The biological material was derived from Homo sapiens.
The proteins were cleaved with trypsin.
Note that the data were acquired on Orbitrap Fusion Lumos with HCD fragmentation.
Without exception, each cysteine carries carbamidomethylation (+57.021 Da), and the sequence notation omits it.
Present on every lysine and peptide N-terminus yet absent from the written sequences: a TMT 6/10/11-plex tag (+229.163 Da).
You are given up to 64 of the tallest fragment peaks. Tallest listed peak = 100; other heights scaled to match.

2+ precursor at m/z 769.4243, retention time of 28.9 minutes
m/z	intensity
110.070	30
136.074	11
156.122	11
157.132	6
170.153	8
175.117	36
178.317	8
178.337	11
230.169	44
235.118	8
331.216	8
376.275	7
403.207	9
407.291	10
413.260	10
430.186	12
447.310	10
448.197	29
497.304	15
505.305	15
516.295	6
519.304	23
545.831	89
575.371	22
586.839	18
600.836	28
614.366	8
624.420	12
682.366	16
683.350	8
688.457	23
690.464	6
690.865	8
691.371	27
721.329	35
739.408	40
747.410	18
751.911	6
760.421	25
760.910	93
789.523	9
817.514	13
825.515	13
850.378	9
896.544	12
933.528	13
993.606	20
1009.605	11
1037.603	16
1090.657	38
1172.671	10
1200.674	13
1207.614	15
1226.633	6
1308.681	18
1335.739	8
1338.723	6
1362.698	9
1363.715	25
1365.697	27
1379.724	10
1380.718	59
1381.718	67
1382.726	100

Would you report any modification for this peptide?
No.

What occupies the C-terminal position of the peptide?
R, that is, arginine.

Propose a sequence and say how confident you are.
- TKEGYYYR (confidence 99%)

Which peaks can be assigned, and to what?
* 136.074 = imm(Y)
* 175.117 = y1
* 230.169 = tag ion
* 331.216 = b1
* 519.304 = b5++
* 600.836 = b6++
* 682.366 = b7++
* 721.329 = y5
* 760.421 = prec-H2O++
* 760.910 = prec-NH3++
* 789.523 = a3
* 817.514 = b3
* 850.378 = y6
* 1009.605 = a5
* 1037.603 = b5
* 1172.671 = a6
* 1200.674 = b6
* 1207.614 = y7
* 1335.739 = a7
* 1363.715 = b7

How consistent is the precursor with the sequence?
Calculation gives m/z 769.4244, hence an error of -0.1 ppm.